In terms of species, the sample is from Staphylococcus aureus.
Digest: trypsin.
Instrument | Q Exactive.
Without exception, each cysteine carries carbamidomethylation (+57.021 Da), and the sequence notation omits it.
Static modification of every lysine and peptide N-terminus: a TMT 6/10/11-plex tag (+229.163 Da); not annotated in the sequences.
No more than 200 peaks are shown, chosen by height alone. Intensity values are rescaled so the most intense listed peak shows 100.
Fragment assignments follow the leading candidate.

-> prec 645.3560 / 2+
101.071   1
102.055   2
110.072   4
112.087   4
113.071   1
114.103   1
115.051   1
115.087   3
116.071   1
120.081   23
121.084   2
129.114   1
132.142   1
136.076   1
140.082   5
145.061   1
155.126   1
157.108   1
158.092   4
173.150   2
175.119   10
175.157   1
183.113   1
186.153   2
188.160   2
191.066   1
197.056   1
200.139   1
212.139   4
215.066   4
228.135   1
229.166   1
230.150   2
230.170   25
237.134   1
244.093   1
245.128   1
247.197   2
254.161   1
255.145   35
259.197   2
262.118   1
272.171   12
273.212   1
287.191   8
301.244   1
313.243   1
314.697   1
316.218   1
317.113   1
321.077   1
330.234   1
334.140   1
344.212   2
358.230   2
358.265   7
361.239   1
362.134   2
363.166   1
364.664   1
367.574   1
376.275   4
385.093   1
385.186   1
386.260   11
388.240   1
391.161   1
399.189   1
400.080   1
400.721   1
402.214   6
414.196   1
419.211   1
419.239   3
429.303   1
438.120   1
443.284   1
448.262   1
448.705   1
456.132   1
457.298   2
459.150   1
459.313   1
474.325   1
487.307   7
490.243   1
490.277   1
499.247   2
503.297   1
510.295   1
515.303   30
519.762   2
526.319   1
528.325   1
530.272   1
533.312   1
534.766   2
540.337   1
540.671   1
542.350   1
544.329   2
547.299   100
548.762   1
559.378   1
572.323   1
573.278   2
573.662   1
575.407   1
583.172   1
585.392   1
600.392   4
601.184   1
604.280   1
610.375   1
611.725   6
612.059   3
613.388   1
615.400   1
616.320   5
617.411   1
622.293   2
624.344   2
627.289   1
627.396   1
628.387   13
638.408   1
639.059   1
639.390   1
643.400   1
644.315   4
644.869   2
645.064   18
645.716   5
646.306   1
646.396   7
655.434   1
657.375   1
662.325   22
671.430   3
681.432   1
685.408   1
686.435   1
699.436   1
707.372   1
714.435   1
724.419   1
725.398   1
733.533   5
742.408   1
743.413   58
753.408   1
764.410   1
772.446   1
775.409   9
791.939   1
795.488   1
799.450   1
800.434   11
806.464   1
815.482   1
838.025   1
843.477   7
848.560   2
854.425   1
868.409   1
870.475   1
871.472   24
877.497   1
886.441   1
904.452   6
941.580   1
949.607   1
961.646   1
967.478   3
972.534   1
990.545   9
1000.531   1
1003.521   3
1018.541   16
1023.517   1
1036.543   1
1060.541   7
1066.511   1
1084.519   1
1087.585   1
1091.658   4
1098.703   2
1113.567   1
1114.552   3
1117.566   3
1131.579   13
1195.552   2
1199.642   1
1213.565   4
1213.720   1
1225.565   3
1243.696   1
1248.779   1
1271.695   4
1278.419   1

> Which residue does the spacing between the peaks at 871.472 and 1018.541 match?
The two peaks differ by 147.069; this matches phenylalanine (F), residue mass 147.068.

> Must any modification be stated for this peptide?
Yes, the peptide bears deamidation on N5.

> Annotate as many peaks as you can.
175.12 y1; 272.17 y2; 419.24 y3; 490.28 y4; 547.30 y5; 662.33 y6; 775.41 y7; 904.45 y8; 1003.52 y9; 287.19 b1; 386.26 b2; 515.30 b3; 628.39 b4; 743.41 b5; 800.43 b6; 871.47 b7; 1018.54 b8; 157.11 y1-H2O; 158.09 y1-NH3; 254.16 y2-H2O; 255.15 y2-NH3; 402.21 y3-NH3; 530.27 y5-NH3; 886.44 y8-H2O; 610.38 b4-H2O; 725.40 b5-H2O; 1000.53 b8-H2O; 259.20 a1; 358.27 a2; 487.31 a3; 600.39 a4; 843.48 a7; 990.55 a8; 244.09 int N[+0.9840]GA; 245.13 int FP; 391.16 int N[+0.9840]GAF; 102.06 Imm-E; 112.09 Imm-R-NH3; 120.08 Imm-F; 129.11 Imm-R; 230.17 cleaved tag; 121.08 Imm-F M+1

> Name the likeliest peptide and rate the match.
GVEIN[+0.9840]GAFPR
Posterior probability: 0.99
Alternatives: none close